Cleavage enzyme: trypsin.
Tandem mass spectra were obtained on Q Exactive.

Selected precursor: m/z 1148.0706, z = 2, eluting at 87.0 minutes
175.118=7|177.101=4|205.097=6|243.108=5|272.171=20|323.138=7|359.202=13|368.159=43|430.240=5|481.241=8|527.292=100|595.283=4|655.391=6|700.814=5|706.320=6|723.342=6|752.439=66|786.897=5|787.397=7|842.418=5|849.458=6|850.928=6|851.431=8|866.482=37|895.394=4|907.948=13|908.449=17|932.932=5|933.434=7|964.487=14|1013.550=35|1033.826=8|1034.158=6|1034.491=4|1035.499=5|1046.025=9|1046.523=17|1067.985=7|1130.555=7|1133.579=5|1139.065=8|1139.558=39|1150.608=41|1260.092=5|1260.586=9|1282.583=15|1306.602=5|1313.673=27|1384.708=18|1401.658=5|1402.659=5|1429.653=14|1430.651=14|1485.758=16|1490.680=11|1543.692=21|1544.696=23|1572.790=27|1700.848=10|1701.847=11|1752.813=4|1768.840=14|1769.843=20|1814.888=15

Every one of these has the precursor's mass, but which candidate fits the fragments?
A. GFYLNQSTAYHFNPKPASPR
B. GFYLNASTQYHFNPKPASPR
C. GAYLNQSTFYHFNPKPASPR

Final answer: A, GFYLNQSTAYHFNPKPASPR.

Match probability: 0.99
Fragment ions: y1 at 175.12, a2 at 177.10, b2 at 205.10, int. NQ at 243.11, y2 at 272.17, y3 at 359.20, b3 at 368.16, y4 at 430.24, b4 at 481.24, y5 at 527.29, b5 at 595.28, y6 at 655.39, b6-NH3 at 706.32, b6 at 723.34, y7 at 752.44, y14^2 at 786.90, y14^2+i at 787.40, y15-NH3^2 at 842.42, y8-NH3 at 849.46, y15^2 at 850.93, y15^2+i at 851.43, y8 at 866.48, y16^2 at 907.95, y16^2+i at 908.45, y17^2 at 964.49, y9 at 1013.55, y18^2 at 1046.03, y18^2+i at 1046.52, y10-NH3 at 1133.58, precursor-H2O^2 at 1139.07, precursor-NH3^2 at 1139.56, y10 at 1150.61, b11 at 1282.58, y11 at 1313.67, y12 at 1384.71, a12 at 1401.66, a12+i at 1402.66, b12 at 1429.65, b12+i at 1430.65, y13 at 1485.76, b13 at 1543.69, b13+i at 1544.70, y14 at 1572.79, y15 at 1700.85, y15+i at 1701.85, b15 at 1768.84, b15+i at 1769.84, y16 at 1814.89